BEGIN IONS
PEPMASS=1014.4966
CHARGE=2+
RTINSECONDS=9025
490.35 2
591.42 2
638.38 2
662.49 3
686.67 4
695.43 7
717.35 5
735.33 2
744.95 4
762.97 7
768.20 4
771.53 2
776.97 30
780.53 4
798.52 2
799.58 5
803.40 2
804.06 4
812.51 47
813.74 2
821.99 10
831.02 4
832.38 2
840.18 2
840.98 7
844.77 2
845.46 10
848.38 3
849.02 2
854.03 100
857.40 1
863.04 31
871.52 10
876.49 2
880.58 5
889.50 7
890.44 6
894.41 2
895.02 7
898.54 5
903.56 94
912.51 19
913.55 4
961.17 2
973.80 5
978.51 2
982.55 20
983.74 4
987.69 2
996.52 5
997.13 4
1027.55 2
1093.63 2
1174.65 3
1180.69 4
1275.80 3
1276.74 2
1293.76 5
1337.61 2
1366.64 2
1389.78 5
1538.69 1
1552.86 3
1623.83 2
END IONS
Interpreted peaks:
  1366.64 y(11)
  662.49 b(4)
  799.58 b(5)
  1174.65 b(8)
  1275.80 b(9)
  1389.78 b(10)
  1552.86 b(11)
  776.97 b(11)(2+)
  1623.83 b(12)
  812.51 b(12)(2+)
  863.04 b(13)(2+)
  912.51 b(14)(2+)
  903.56 b(14)-H2O(2+)
  854.03 b(13)-H2O(2+) or y(7)
  1276.74 b(9) iso1
Peptide call: (+229.16)-LFTAHNNM(+15.99)TNYATVW
Confidence: very strong, 99%
Chemical formula: C89[13C]4H135N22[15N]O26S; Mass error: +0.6 ppm; Share of listed intensity explained: 63%; Bonds covered: 9 of 14; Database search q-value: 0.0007; Source protein: ATP-dependent RNA helicase A (DHX9, Q08211); Specificity: one end was not made by the enzyme; Order not shown by the fragments: L1-A4, N6-M8

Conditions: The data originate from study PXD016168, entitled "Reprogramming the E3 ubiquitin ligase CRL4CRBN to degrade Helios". Sample from Homo sapiens. Urea lysis, reduction/alkylation, methanol/chloroform precipitation, LysC/trypsin digestion, TMT 11-plex labelling, high-pH reversed-phase fractionation into 24 pooled fractions; nanoLC 190 min gradient on Orbitrap Fusion Lumos. Proteins were subjected to digestion with trypsin. Instrument: Orbitrap Fusion Lumos, CID. Fragment masses are of low resolution, good to about 0.5 m/z.